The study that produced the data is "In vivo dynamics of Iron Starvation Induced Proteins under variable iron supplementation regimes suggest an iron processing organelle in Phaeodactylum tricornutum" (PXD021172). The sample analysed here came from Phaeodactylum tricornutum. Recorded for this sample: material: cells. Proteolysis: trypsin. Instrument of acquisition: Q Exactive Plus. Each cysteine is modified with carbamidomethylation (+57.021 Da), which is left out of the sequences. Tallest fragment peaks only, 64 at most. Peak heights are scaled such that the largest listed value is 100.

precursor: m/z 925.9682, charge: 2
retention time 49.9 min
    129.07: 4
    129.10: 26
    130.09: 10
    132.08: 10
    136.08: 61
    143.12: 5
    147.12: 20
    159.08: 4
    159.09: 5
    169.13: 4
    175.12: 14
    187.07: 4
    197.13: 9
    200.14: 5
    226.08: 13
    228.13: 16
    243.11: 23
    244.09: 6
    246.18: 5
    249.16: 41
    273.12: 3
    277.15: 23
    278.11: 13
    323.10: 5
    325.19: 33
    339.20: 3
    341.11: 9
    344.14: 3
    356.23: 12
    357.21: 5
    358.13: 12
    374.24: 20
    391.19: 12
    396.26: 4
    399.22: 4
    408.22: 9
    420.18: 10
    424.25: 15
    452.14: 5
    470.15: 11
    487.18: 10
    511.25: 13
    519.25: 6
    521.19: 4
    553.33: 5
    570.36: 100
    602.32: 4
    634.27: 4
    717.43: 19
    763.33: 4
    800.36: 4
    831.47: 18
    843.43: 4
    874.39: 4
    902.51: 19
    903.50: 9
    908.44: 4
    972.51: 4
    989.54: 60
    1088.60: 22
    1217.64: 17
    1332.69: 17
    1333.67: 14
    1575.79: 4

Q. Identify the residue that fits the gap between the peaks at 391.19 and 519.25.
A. The spacing of 128.06 matches glutamine (Q), whose residue mass is 128.06.

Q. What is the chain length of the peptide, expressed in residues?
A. Residue count: 16.

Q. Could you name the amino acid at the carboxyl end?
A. Lysine, i.e. K.

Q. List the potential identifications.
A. IYNQDEVSANFPVQVK (confidence 99%)

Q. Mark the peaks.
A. y1-H2O 129.10, y1-NH3 130.09, immonium Y 136.08, y1 147.12, int(SA) 159.08, int(PV-CO) 169.13, int(PV) 197.13, int(VQ-CO) 200.14, int(VQ) 228.13, int(NQ) 243.11, int(QD) 244.09, y2 246.18, a2 249.16, int(SAN) 273.12, b2 277.15, int(YN) 278.11, int(PVQ) 325.19, int(DEV) 344.14, y3-H2O 356.23, y3-NH3 357.21, int(NQD) 358.13, y3 374.24, b3 391.19, int(SANF) 420.18, int(PVQV) 424.25, int(NQDE) 487.18, b4 519.25, int(YNQD) 521.19, y5-NH3 553.33, y5 570.36, y6 717.43, b6 763.33, y7 831.47, y8 902.51, y9-NH3 972.51, y9 989.54, y10 1088.60, y11 1217.64, y12 1332.69

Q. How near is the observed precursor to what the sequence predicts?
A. Calculated m/z: 925.9678; error: +0.4 ppm.

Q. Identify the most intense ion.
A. Assignment for m/z 570.36: y5, i.e. the last 5 residues (PVQVK), charge 1+.

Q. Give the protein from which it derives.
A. Uncharacterized protein (PTTT1_LOCUS5100, A0A8J9T5Q5), residues 150 to 165.

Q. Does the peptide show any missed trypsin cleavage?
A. No missed cleavages.